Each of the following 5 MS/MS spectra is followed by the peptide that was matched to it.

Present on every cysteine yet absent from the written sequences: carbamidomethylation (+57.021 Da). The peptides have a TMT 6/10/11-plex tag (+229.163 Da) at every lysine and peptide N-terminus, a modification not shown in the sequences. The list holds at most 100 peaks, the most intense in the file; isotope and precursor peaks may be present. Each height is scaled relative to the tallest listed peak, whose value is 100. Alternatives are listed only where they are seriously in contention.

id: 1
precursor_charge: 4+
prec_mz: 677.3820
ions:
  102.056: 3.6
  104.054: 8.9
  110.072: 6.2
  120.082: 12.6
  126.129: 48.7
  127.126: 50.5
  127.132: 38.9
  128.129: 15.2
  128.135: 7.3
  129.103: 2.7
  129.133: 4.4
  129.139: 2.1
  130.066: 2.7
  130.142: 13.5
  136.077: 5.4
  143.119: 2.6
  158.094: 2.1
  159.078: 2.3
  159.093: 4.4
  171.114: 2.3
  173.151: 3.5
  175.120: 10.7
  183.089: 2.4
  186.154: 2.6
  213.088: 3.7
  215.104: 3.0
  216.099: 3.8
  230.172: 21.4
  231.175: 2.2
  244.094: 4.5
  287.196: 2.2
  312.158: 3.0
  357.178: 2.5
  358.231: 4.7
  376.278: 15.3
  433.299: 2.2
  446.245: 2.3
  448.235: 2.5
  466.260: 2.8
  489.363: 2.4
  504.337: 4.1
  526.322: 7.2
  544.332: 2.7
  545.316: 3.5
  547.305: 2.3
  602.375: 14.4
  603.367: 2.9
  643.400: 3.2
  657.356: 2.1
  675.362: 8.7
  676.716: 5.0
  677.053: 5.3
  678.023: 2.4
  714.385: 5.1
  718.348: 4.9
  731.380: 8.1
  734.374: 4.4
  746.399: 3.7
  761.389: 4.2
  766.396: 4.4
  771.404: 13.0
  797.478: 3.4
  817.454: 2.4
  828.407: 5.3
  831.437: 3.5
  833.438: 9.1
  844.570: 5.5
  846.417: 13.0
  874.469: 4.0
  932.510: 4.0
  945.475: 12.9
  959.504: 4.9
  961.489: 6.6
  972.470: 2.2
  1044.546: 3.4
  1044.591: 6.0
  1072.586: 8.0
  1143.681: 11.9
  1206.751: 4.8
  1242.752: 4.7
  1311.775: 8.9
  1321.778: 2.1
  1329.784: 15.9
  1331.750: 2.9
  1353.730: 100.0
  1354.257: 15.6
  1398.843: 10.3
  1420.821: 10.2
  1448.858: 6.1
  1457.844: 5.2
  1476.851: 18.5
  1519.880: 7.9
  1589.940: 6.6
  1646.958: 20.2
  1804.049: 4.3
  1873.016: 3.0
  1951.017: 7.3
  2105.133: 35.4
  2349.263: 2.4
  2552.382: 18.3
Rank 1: SGLKPSDVSFIGVGASAGAVAAMR
Confidence: 0.99
Not ruled out: nothing close
Monoisotopic mass: 2705.4940 Da; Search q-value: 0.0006
Matched peaks: 104.054: imm M | 120.082: imm F | 126.129: reporter | 127.126: reporter | 127.132: reporter | 128.129: reporter | 128.135: reporter | 129.133: reporter | 129.139: reporter | 130.142: reporter | 158.094: y1-17 | 175.120: y1 | 216.099: GAS internal | 230.172: tag ion | 231.175: tag ion 13C | 448.235: y4 | 547.305: y5 | 675.362: y7 | 746.399: y8 | 833.438: y9 | 844.570: b4 | 961.489: y11 | 1143.681: b7 | 1242.752: b8 | 1311.775: b9-18 | 1329.784: b9 | 1448.858: a10 | 1476.851: b10 | 1589.940: b11 | 1646.958: b12

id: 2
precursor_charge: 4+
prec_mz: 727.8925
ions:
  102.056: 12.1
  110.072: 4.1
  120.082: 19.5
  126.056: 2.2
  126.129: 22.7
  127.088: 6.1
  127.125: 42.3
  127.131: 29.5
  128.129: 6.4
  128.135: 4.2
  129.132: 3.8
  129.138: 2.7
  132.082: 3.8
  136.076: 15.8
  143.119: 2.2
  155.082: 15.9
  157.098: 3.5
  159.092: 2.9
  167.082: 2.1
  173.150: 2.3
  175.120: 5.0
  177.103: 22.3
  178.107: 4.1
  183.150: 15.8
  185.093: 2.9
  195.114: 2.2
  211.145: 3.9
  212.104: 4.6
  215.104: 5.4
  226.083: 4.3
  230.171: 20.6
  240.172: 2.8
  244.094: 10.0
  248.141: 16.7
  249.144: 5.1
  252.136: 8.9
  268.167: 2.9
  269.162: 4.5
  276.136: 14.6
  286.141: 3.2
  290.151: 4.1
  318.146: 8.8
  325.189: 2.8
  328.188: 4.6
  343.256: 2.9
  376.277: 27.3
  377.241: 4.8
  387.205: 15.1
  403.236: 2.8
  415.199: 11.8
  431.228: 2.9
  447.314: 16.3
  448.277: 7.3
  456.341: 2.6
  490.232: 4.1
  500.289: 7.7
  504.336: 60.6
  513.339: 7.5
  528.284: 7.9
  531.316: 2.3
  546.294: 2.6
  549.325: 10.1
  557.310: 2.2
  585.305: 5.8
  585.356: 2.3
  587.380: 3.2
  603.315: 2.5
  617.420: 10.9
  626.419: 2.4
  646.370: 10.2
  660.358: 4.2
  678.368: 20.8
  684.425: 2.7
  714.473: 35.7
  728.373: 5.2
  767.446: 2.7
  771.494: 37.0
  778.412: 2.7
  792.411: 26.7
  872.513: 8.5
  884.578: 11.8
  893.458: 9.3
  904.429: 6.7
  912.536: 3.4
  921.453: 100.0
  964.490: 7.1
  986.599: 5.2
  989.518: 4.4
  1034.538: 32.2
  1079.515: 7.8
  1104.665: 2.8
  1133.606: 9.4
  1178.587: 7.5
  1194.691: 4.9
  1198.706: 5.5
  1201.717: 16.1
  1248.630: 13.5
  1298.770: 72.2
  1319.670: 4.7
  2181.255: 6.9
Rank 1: FATENEIVDAFGSPPGYLGPIGAK
Confidence: 0.99
Not ruled out: nothing close
Monoisotopic mass: 2907.5424 Da; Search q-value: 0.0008
Matched peaks: 102.056: imm E | 120.082: imm F | 126.129: reporter | 127.088: PG-28 internal | 127.125: reporter | 127.131: reporter | 128.129: reporter | 128.135: reporter | 129.132: reporter | 129.138: reporter | 136.076: imm Y | 155.082: PG internal | 157.098: SP-28 internal | 167.082: SP-18 internal | 183.150: PI-28 internal | 185.093: SP internal | 195.114: PP internal | 211.145: PI internal | 215.104: VD internal | 226.083: EN-18 internal | 230.171: tag ion | 244.094: EN internal | 252.136: PPG internal | 268.167: LGP internal | 276.136: AFG internal | 286.141: VDA internal | 318.146: PGY internal | 325.189: GPIG internal | 328.188: IVD internal | 376.277: y1 | 377.241: b1 | 415.199: PPGY internal | 431.228: PGYL internal | 447.314: y2 | 448.277: b2 | 504.336: y3 | 528.284: PPGYL internal | 531.316: b3-18 | 549.325: b3 | 585.305: PPGYLG internal | 617.420: y4 | 660.358: b4-18 | 678.368: b4 | 714.473: y5 | 771.494: y6 | 792.411: b5 | 884.578: y7 | 893.458: a6 | 904.429: b6-17 | 921.453: b6 | 1034.538: b7 | 1104.665: y9 | 1133.606: b8 | 1201.717: y10 | 1248.630: b9 | 1298.770: y11 | 1319.670: b10

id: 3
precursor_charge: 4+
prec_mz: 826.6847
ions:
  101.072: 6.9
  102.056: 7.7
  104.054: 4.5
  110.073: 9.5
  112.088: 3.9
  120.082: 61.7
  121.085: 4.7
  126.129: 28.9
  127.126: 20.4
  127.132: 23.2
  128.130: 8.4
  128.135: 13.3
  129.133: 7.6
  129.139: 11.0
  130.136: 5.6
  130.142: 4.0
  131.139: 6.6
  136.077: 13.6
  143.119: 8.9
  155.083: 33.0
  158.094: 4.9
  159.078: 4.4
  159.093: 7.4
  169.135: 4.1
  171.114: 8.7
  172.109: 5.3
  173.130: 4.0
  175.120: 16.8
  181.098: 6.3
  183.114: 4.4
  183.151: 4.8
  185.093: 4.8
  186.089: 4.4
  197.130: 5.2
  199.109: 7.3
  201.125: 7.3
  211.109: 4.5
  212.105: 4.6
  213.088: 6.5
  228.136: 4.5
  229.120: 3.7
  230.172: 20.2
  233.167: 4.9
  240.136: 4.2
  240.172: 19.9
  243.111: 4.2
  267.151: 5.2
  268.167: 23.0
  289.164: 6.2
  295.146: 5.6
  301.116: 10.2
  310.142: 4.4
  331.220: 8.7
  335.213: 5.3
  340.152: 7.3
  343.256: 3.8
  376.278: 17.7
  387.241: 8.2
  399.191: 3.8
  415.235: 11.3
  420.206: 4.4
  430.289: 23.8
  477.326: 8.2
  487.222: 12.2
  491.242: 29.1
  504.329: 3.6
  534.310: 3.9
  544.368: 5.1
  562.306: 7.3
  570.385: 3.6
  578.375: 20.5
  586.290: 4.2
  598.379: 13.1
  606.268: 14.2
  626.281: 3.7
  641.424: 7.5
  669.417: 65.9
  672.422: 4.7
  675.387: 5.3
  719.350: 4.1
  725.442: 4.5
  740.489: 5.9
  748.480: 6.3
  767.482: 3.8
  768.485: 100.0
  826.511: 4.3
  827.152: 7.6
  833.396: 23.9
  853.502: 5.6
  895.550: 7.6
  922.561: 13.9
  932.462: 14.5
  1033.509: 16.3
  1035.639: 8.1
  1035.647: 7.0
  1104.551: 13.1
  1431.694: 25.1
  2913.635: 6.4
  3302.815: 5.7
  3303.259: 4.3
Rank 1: TVPAAVPGIFFLSGGQTPTEATVNLDAMNR
Confidence: 0.99
Not ruled out: nothing close
Monoisotopic mass: 3302.7172 Da; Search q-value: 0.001
Matched peaks: 101.072: imm Q | 102.056: imm E | 104.054: imm M | 112.088: imm R-17 | 120.082: imm F | 121.085: imm F 13C | 126.129: reporter | 127.126: reporter | 127.132: reporter | 128.130: reporter | 128.135: reporter | 129.133: reporter | 129.139: reporter | 130.136: reporter | 130.142: reporter | 131.139: reporter | 143.119: AV-28 internal | 155.083: PG internal | 158.094: y1-17 | 169.135: VP-28 internal | 171.114: AV internal | 173.130: LS-28 internal | 175.120: y1 | 181.098: TP-18 internal | 183.114: LS-18 internal | 186.089: GQ internal | 197.130: VP internal | 199.109: TP internal | 201.125: LS internal | 228.136: NL internal | 229.120: LD internal | 230.172: tag ion | 240.136: PAA internal | 243.111: GGQ internal | 267.151: FF-28 internal | 268.167: VPA internal | 289.164: y2 | 295.146: FF internal | 331.220: b1 | 399.191: PTEA internal | 415.235: PGIF internal | 420.206: y3 | 430.289: b2 | 491.242: y4 | 562.306: PGIFF internal | 570.385: a4 | 598.379: b4 | 606.268: y5 | 641.424: a5 | 669.417: b5 | 675.387: PGIFFL internal | 719.350: y6 | 740.489: a6 | 768.485: b6 | 833.396: y7 | 922.561: b8 | 932.462: y8 | 1033.509: y9 | 1035.639: b9 | 1104.551: y10 | 1431.694: y13

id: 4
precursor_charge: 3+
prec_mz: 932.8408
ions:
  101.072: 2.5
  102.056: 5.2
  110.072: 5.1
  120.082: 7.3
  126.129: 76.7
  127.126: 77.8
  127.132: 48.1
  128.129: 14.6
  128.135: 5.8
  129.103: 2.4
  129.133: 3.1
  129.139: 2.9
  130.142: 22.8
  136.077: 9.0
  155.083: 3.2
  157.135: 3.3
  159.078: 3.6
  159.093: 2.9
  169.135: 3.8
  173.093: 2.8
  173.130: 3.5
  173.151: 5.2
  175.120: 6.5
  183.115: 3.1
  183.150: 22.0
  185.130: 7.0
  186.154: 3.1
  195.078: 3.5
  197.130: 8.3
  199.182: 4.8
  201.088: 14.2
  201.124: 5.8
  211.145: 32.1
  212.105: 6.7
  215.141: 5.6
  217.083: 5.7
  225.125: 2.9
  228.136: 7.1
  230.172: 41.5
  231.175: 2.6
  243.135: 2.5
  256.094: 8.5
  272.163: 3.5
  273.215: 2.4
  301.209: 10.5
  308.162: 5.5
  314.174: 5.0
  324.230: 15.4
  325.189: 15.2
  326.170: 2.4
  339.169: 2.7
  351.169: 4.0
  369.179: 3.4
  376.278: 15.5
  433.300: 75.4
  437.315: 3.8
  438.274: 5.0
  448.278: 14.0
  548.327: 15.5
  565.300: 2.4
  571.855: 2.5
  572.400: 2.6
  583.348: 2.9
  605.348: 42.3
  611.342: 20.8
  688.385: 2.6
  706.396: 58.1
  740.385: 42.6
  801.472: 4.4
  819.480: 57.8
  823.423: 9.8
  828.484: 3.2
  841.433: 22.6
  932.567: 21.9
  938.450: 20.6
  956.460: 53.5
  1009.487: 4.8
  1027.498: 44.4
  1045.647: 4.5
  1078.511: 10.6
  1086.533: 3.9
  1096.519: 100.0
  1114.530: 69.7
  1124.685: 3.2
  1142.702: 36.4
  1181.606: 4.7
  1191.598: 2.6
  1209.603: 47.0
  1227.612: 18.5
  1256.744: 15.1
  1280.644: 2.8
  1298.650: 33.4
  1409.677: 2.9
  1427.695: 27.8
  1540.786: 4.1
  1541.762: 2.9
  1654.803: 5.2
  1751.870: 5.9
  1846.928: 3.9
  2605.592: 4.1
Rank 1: AFYETDASLAEINPLILTGDGK
Confidence: 0.99
Not ruled out: nothing close
Monoisotopic mass: 2795.4999 Da; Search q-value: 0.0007
Matched peaks: 102.056: imm E | 120.082: imm F | 126.129: reporter | 127.126: reporter | 127.132: reporter | 128.129: reporter | 128.135: reporter | 129.133: reporter | 129.139: reporter | 130.142: reporter | 136.077: imm Y | 157.135: LA-28 internal | 159.078: AS internal | 173.093: AE-28 internal | 173.130: SL-28 internal | 183.115: SL-18 internal | 183.150: PL-28 internal | 185.130: LA internal | 197.130: LT-18 internal | 201.088: AE internal | 201.124: SL internal | 211.145: PL internal | 212.105: NP internal | 215.141: LT internal | 217.083: TD internal | 225.125: EI-18 internal | 228.136: IN internal | 230.172: tag ion | 231.175: tag ion 13C | 243.135: EI internal | 272.163: ASL internal | 273.215: a1 | 301.209: b1 | 314.174: LAE internal | 324.230: PLI internal | 325.189: INP internal | 376.278: y1 | 433.300: y2 | 437.315: PLIL internal | 438.274: INPL internal | 448.278: b2 | 548.327: y3 | 571.855: y9(2+) | 583.348: a3 | 605.348: y4 | 611.342: b3 | 688.385: y5-18 | 706.396: y5 | 740.385: b4 | 801.472: y6-18 | 819.480: y6 | 823.423: b5-18 | 841.433: b5 | 938.450: b6-18 | 956.460: b6 | 1009.487: b7-18 | 1027.498: b7 | 1045.647: y8 | 1086.533: a8 | 1096.519: b8-18 | 1114.530: b8 | 1124.685: y9-18 | 1142.702: y9 | 1209.603: b9-18 | 1227.612: b9 | 1256.744: y10 | 1280.644: b10-18 | 1298.650: b10 | 1409.677: b11-18 | 1427.695: b11 | 1540.786: b12 | 1751.870: b14

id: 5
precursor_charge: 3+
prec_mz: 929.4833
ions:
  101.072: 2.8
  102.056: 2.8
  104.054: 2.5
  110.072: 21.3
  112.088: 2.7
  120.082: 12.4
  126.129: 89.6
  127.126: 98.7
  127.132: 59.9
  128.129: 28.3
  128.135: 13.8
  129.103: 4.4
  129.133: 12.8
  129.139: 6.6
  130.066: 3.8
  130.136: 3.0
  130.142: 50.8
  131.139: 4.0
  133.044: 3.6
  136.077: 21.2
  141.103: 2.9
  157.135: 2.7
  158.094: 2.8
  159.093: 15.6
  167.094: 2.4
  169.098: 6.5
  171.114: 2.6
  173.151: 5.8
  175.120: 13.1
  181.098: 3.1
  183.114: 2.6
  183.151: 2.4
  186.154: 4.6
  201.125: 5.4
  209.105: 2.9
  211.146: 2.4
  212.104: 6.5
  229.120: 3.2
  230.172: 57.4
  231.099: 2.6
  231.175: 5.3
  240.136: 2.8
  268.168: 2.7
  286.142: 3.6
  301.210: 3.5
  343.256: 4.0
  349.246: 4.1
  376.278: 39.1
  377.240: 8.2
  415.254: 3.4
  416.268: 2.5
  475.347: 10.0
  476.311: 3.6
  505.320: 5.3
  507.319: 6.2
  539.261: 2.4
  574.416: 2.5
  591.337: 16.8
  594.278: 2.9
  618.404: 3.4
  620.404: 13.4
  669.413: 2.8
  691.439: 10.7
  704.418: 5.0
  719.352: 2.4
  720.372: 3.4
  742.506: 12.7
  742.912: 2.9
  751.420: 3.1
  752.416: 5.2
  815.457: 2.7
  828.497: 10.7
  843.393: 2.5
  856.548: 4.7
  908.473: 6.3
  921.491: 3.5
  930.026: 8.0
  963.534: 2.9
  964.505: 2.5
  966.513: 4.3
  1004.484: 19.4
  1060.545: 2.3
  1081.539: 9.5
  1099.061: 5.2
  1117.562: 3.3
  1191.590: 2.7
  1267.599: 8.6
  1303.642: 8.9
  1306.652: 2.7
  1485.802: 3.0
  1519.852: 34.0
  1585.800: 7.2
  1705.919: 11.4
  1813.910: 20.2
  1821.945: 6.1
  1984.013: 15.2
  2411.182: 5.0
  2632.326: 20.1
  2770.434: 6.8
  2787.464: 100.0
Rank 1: FVDLFDDADQREGVNAFLEK
Confidence: 0.99
Not ruled out: nothing close
Monoisotopic mass: 2785.4329 Da; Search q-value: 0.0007
Matched peaks: 101.072: imm Q | 102.056: imm E | 112.088: imm R-17 | 120.082: imm F | 126.129: reporter | 127.126: reporter | 127.132: reporter | 128.129: reporter | 128.135: reporter | 129.133: reporter | 129.139: reporter | 130.136: reporter | 130.142: reporter | 131.139: reporter | 230.172: tag ion | 231.175: tag ion 13C | 286.142: EGV internal | 349.246: a1 | 376.278: y1 | 377.240: b1 | 476.311: b2 | 505.320: y2 | 591.337: b3 | 618.404: y3 | 704.418: b4 | 751.420: y11-18(2+) | 966.513: b6 | 1081.539: b7 | 1267.599: b9 | 1519.852: y11 | 1705.919: y13 | 2411.182: b19

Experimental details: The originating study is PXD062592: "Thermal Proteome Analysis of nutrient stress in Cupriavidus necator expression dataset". Origin (species): Cupriavidus necator H16. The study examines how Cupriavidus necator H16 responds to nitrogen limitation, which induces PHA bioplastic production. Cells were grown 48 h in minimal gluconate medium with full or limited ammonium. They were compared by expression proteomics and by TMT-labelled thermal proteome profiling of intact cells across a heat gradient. Protease for the digest: trypsin. Instrument = Q Exactive. Processing: isotope clusters collapsed and converted to charge 1; other peaks left as measured.